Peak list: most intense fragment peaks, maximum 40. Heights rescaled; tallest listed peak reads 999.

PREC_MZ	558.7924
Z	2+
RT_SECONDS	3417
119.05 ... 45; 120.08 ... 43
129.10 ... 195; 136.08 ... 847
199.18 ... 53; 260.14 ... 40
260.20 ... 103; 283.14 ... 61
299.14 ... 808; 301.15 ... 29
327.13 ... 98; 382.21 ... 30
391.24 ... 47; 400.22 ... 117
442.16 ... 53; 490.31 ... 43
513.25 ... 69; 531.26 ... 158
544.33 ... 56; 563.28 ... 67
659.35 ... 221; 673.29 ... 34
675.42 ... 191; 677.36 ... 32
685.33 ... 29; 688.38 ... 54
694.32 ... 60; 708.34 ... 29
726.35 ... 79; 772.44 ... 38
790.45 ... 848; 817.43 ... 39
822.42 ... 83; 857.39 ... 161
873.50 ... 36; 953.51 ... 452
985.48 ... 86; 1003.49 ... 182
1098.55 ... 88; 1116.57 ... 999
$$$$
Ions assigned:
- 260.20: y2
- 391.24: y3
- 490.31: y4
- 675.42: y6
- 790.45: y7
- 953.51: y8
- 327.13: b2
- 442.16: b3
- 726.35: b6
- 857.39: b7
- 985.48: b8
- 772.44: y7-H2O
- 708.34: b6-H2O
- 299.14: a2
- 1116.57: precursor
- 260.14: int. MK
- 301.15: int. DGK
- 400.22: int. DGKV
- 136.08: Y immonium
Hits: {"YYDGKVMKL": "near certain"}
Theoretical neutral mass: 1115.5685 Da; Precursor error: +1.5 ppm; Matched intensity: 76%; Backbone bonds with an ion: 7 of 8; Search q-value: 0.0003; Taxon: Homo sapiens; Stretches of unproven order: G4-K5

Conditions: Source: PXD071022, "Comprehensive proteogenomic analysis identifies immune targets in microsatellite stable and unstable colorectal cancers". Derived from Homo sapiens. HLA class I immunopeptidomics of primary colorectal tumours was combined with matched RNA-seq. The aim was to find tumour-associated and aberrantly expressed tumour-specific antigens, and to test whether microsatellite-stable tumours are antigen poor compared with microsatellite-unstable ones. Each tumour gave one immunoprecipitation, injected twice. Recorded for this sample: material: primary tumor tissue (rectum); clinical group: rectum adenocarcinoma; extract: HLA class I peptides (W6/32 immunoprecipitation). No enzymatic digestion preceded the measurement of these peptides. Mass spectrometer: Orbitrap Ascend.